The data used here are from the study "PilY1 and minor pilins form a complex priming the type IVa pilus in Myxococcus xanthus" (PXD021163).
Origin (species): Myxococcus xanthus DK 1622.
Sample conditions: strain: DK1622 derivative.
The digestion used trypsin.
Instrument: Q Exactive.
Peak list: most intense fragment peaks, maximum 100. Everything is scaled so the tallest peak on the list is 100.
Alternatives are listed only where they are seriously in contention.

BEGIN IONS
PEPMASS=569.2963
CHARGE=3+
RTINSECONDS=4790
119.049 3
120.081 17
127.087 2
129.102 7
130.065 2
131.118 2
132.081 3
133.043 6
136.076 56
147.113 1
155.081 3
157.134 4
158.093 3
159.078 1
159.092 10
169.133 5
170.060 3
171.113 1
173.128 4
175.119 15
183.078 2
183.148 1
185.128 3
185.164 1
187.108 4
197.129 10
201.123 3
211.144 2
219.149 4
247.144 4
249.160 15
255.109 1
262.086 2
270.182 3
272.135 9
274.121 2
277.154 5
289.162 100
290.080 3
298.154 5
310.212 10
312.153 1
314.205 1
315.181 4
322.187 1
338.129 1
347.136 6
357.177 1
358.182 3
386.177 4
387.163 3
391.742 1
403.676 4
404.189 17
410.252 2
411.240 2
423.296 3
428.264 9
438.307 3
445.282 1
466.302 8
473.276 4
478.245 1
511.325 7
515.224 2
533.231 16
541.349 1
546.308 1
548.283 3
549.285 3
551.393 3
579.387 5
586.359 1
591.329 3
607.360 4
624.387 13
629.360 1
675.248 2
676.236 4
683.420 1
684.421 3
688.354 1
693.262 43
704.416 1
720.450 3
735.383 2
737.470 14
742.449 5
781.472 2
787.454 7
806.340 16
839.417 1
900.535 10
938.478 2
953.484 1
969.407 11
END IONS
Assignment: WKLPVIYIC(+57.02)EN(+0.98)NR
Conf.: 0.99
Elemental formula: C78H120N20O21S
Share of listed intensity explained: 75%
From protein: Pyruvate dehydrogenase E1 component subunit alpha (pdhA, Q1D8Y8)
Location: 181-193
Taxon: Myxococcus xanthus
Residues the ladder does not order: W1-K2, P4-V5
Peak identities:
mz,ion
175.119,y1
289.162,y2
404.189,y3
533.231,y4
693.262,y5
347.136,y5²⁺
806.340,y6
403.676,y6²⁺
969.407,y7
315.181,b2
158.093,b2²⁺
428.264,b3
624.387,b5
737.470,b6
900.535,b7
272.135,y2-NH3
386.177,y3-H2O
387.163,y3-NH3
515.224,y4-H2O
675.248,y5-H2O
676.236,y5-NH3
338.129,y5-H2O²⁺
298.154,b2-NH3
410.252,b3-H2O
411.240,b3-NH3
607.360,b5-NH3
720.450,b6-NH3
169.133,int. PV-CO
183.148,int. LP-CO
197.129,int. PV
211.144,int. LP
249.160,int. IY-CO
262.086,int. C(+57.02)E-CO
274.121,int. IC(+57.02)
277.154,int. IY
290.080,int. C(+57.02)E
310.212,int. LPV
423.296,int. LPVI
438.307,int. KLPV
473.276,int. PVIY
586.359,int. PVIYI
133.043,immonium C(cam)
136.076,immonium Y
159.092,immonium W